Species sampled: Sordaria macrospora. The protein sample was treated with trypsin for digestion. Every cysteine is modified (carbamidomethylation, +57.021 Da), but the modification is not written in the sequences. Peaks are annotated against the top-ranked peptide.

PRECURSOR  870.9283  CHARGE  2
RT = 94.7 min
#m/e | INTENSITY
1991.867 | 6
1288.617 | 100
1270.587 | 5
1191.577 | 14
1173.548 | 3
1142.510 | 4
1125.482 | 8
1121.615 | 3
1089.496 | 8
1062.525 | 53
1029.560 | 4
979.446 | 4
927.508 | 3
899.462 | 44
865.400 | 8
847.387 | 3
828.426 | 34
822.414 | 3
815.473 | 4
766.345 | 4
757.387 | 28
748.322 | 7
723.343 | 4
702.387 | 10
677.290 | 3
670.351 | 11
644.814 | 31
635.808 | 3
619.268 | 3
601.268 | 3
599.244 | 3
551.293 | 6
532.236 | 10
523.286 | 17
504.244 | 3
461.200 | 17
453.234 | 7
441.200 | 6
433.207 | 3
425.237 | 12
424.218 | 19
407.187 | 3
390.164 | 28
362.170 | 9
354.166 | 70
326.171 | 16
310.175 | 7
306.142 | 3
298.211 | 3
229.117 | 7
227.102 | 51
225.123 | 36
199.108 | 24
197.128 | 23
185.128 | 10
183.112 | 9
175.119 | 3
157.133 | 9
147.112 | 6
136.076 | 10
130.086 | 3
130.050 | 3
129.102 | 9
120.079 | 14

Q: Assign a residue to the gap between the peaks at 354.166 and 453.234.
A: A gap of 99.068 fits valine (V), residue mass 99.068.

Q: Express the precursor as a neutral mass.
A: 1739.842 Da, calculated as (m/z − 1.00728) × 2.

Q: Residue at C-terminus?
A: The residue is lysine (K).

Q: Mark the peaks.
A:
120.079	imm. F
129.102	y1-18
130.086	y1-17
136.076	imm. Y
147.112	y1
197.128	a2
199.108	int(PE-28)
225.123	b2
227.102	int(PE)
229.117	int(EV)
306.142	int(YAA)
310.175	y2
326.171	a3
354.166	b3
390.164	int(PEY)
424.218	y3
425.237	a4
453.234	b4
461.200	int(PEYA)
523.286	y4
532.236	int(PEYAA)
619.268	int(PEYAAS)
635.808	y11-18^2
644.814	y11^2
670.351	y5
757.387	y6
828.426	y7
899.462	y8
1062.525	y9
1173.548	y10-18
1191.577	y10
1288.617	y11

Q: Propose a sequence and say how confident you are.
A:
#1 (pyro)-QLEVPEYAASFVNYK	99%

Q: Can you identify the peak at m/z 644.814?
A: For m/z 644.814, the assignment is y11^2: the last 11 residues (PEYAASFVNYK), charge 2+.

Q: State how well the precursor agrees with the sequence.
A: Using the theoretical m/z of 870.9276, one obtains an error of +0.8 ppm.

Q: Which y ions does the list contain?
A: y1, y2, y3, y4, y5, y6, y7, y8, y9, y10 and y11.